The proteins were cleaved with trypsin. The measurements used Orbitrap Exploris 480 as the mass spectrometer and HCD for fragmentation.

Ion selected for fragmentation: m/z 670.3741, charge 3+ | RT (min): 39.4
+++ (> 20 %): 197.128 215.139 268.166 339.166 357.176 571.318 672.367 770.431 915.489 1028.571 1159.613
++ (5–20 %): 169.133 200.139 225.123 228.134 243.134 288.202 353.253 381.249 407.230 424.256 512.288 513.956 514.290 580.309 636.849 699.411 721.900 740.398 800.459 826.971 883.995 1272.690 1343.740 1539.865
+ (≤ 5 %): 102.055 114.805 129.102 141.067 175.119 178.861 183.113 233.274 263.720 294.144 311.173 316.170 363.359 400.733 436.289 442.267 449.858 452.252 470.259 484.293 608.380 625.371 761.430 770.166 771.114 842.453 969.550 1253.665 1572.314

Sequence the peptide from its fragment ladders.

Precursor (3+) at m/z 670.3741: neutral mass 2008.100 Da.

With water plus a proton (19.018) as the starting point, the y ladder from the C-terminus reads:
y1 175.119: +156.101 = R
y2 288.202: +113.083 = L/I
y4 514.290: +226.088 = a gap (could be E + P, in either order)
y5 571.318: +57.028 = G
y6 699.411: +128.093 = K
y7 800.459: +101.048 = T
y8 915.489: +115.030 = D
y9 1028.571: +113.082 = L/I
y10 1159.613: +131.042 = M
y11 1272.690: +113.077 = L/I
y12 1343.740: +71.050 = A
y14 1539.865: +196.125 = a gap (could be P + V, in either order)
What remains between the final y ion and the whole peptide (MH+)? 469.24 = a gap (residues unknown)

For the b series, read from the N-terminus and start from a proton (1.007):
b2 243.134: +242.127 = a gap (could be E + L/I, or K + N, in either order)
b3 357.176: +114.042 = N
b4 470.259: +113.083 = L/I

From these steps alone: <gap 242.127>NL<gap 196.125>ALMLDTKG<gap 226.088>LR. L = Leu or Ile.

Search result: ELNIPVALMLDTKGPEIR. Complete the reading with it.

242.127 = EL (calculated 242.127)
196.125 = PV (calculated 196.121)
226.088 = PE (calculated 226.095)
Whole peptide: calculated 2008.103 Da, measured 2008.100.

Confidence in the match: very high
Peak identities: 770.43 is y14^2, 339.17 is b3-18, 357.18 is b3, 197.13 is internal-PV, 215.14 is a2, 571.32 is y5, 672.37 is y12^2, 268.17 is internal-PVA, 1159.61 is y10, 1028.57 is y9, 915.49 is y8, 381.25 is internal-IPVA, 800.46 is y7, 200.14 is internal-LN-28, 169.13 is internal-PV-28, 225.12 is b2-18, 243.13 is b2, 1343.74 is y12, 512.29 is internal-PVALM, 514.29 is y4, 288.20 is y2, 1272.69 is y11, 721.90 is y13^2, 424.26 is internal-NIPV, 636.85 is y11^2, 228.13 is internal-LN, 826.97 is y15^2, 580.31 is y10^2, 884.00 is y16^2, 699.41 is y6, 1539.87 is y14, 625.37 is internal-PVALML, 442.27 is a4, 452.25 is b4-18, 175.12 is y1, 316.17 is internal-ALM, 761.43 is y14-18^2, 470.26 is b4, 102.06 is a1, 400.73 is y7^2